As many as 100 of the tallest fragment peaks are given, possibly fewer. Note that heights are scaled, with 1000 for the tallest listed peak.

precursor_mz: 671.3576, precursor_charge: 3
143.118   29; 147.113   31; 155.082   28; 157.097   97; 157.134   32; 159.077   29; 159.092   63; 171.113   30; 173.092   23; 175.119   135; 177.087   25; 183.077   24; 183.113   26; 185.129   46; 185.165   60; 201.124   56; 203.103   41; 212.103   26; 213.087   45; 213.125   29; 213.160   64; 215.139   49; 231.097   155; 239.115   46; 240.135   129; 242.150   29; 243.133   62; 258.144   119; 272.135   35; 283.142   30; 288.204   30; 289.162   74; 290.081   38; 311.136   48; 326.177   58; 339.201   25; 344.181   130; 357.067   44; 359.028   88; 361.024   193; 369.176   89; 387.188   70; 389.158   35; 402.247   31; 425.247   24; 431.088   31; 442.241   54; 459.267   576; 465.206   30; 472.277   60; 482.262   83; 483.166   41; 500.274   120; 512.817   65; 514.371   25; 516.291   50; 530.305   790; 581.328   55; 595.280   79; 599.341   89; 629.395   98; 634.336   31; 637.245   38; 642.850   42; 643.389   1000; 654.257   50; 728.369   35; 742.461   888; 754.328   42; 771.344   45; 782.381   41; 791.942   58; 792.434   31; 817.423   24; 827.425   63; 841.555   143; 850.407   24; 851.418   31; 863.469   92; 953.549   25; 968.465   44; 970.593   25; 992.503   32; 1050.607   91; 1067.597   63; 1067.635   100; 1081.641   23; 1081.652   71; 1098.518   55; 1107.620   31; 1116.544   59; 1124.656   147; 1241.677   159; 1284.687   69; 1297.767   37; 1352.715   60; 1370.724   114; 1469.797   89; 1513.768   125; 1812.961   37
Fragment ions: y1 +R = 175.12 | y2 +N = 289.16 | y3 +L = 402.25 | y4 +G = 459.27 | y5 +A = 530.31 | y6 +L = 643.39 | y7 +V = 742.46 | y10 +PGK[Carbamyl] = 1067.64 | y11 +G = 1124.66 | y12 +C[Carbamidomethyl] = 1284.69 | y12^2 = 642.85 | b2 +GV = 157.10 | b3 +T = 258.14 | b4 +E = 387.19 | b5 +L = 500.27 | b6 +V = 599.34 | y2-NH3 = 272.14 | y4-NH3 = 442.24 | y9-NH3 = 953.55 | y10-NH3 = 1050.61 | y11-NH3 = 1107.62 | y12-NH3^2 = 634.34 | b3-H2O = 240.14 | b4-H2O = 369.18 | b5-H2O = 482.26 | b6-H2O = 581.33 | a5 = 472.28 | internal-GL-CO = 143.12 | internal-GP = 155.08 | internal-LA-CO = 157.13 | internal-GL = 171.11 | internal-VT-H2O = 183.11 | internal-LA = 185.13 | internal-LV-CO = 185.17 | internal-VT = 201.12 | internal-TE-CO = 203.10 | internal-GPG = 212.10 | internal-TE-H2O = 213.09 | internal-LV = 213.16 | internal-EL-CO = 215.14 | internal-TE = 231.10 | internal-LAG = 242.15 | internal-EL = 243.13 | internal-EC[Carbamidomethyl] = 290.08 | internal-TEL-H2O = 326.18 | internal-TEL = 344.18 | internal-PGK[Carbamyl]V = 425.25
Interpretation: GVTELVEC[Carbamidomethyl]GPGK[Carbamyl]VLAGLNR
Confidence: 90%
PTMs: carbamidomethylation on C8 and carbamylation on K12
Elemental formula: C85H146N26O28S
Mass error: -0.5 ppm
Share of listed intensity explained: 68%
Cleavages seen: 15 of 18
Observed mass: 2011.051 Da
Residues the ladder does not order: G1-V2, P10-K12

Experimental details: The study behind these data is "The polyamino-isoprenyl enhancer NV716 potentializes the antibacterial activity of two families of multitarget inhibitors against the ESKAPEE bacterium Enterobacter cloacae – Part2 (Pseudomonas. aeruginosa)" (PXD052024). Sampled organism(s): Pseudomonas aeruginosa BWHPSA046. Sample details: strain: PAO1; material: total cell lysate; extract: streptavidin enrichment of desthiobiotin-clicked proteins. Enzyme used for proteolysis: trypsin. Acquisition instrument: Q Exactive Plus. These are deconvoluted peaks, so an ion of higher charge, the precursor included, can appear at its 1+ m/z.